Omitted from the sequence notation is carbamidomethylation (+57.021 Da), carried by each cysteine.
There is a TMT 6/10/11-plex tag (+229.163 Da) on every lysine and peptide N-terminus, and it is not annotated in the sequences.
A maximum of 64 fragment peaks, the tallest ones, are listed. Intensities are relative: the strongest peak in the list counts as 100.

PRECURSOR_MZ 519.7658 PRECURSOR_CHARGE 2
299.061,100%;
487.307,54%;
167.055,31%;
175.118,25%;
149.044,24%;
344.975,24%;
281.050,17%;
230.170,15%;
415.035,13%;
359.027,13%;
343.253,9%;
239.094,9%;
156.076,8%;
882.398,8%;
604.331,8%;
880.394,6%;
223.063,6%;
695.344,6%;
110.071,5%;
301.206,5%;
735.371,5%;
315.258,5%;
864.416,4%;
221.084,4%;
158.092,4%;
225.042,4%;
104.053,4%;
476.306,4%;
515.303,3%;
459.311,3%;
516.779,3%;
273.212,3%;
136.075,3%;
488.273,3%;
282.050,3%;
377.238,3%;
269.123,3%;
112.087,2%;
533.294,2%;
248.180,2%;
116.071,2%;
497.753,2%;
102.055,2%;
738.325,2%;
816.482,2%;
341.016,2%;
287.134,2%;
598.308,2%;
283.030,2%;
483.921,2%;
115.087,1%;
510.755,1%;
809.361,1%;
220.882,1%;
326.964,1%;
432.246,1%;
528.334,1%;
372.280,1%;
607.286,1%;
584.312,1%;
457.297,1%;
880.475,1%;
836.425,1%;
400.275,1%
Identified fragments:
y1	175.12
y5	607.29
y6	738.33
b1	301.21
b2	432.25
b3	533.29
b4	604.33
b5	735.37
b6	864.42
y1-NH3	158.09
y2-NH3	287.13
a1	273.21
precursor-H2O++	510.76
Imm-E	102.06
Imm-M	104.05
Imm-R-NH3	112.09
cleaved tag	230.17
Possible identities: {"AMTAMER": "90%"}
Modified residues: only the fixed ones; Molecular formula: C39[13C]4H76N11[15N]O13S2; Intensity explained: 18%; Cleavages seen: 6 of 6; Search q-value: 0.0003; Neutral mass: 1037.517 Da; Residues whose order the peaks leave open: none

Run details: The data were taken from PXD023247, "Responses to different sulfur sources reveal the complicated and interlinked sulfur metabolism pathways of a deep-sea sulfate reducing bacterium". The sample analysed here came from Oceanidesulfovibrio marinus. Sample details: run type: fraction series; strain: CS1; material: cells. Cleavage enzyme: trypsin. These are HCD spectra acquired on Q Exactive Plus.